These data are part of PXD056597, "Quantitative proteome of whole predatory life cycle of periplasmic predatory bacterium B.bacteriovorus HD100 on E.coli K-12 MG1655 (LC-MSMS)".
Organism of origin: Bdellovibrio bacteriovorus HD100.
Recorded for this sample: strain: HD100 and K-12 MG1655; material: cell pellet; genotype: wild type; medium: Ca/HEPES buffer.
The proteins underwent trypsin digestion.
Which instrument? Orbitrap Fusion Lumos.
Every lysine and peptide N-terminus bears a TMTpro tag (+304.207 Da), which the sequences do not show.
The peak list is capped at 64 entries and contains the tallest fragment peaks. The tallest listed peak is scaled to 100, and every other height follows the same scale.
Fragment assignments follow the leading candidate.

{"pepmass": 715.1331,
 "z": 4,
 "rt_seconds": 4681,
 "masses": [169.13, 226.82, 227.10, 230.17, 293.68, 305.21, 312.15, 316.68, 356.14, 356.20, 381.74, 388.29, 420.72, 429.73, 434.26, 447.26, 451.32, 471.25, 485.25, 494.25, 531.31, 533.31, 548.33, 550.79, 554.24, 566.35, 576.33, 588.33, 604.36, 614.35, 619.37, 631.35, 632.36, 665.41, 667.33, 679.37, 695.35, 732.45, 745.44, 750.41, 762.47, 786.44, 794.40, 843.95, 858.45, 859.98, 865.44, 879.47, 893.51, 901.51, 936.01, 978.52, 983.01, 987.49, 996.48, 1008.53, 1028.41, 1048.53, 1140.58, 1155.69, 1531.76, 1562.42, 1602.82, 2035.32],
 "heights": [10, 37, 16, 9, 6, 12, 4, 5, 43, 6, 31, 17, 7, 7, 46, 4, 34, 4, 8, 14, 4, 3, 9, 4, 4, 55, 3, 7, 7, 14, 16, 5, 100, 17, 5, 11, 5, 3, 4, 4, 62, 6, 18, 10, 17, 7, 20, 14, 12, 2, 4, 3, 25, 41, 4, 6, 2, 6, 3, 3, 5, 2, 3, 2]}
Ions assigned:
| m/z | ion |
|---|---|
| 451.32 | y1 |
| 566.35 | y2 |
| 665.41 | y3 |
| 762.47 | y4 |
| 381.74 | y4^2+ |
| 893.51 | y5 |
| 447.26 | y5^2+ |
| 1008.53 | y6 |
| 786.44 | y8^2+ |
| 843.95 | y9^2+ |
| 879.47 | y10^2+ |
| 936.01 | y11^2+ |
| 434.26 | b1 |
| 531.31 | b2 |
| 632.36 | b3 |
| 858.45 | b5 |
| 987.49 | b6 |
| 859.98 | b10^2+ |
| 983.01 | b12^2+ |
| 1048.53 | b13^2+ |
| 548.33 | y2-18 |
| 745.44 | y4-17 |
| 614.35 | b3-18 |
| 604.36 | a3 |
| 227.10 | internal PE |
| 312.15 | internal PVD |
| 356.14 | internal PEE |
| 554.24 | internal PTPEE |
| 619.37 | internal ADK |
| 667.33 | internal PTPEEI |
| 679.37 | internal DKM |
| 732.45 | internal IADK |
| 750.41 | internal ADKM |
| 794.40 | internal DKMD |
| 305.21 | tag ion |
Top hit: EPTPEEIADKMDMPVDK, probability 99%
Mods: only the fixed ones | Formula: C106[13C]21H208N22[15N]6O40S2 | Precursor error: -1.3 ppm | Share of listed intensity explained: 77% | Cleavages seen: 15 of 16 | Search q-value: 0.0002 | Organism: Bdellovibrio bacteriovorus | Observed mass: 2856.503 Da | Order taken from the database: P4-E5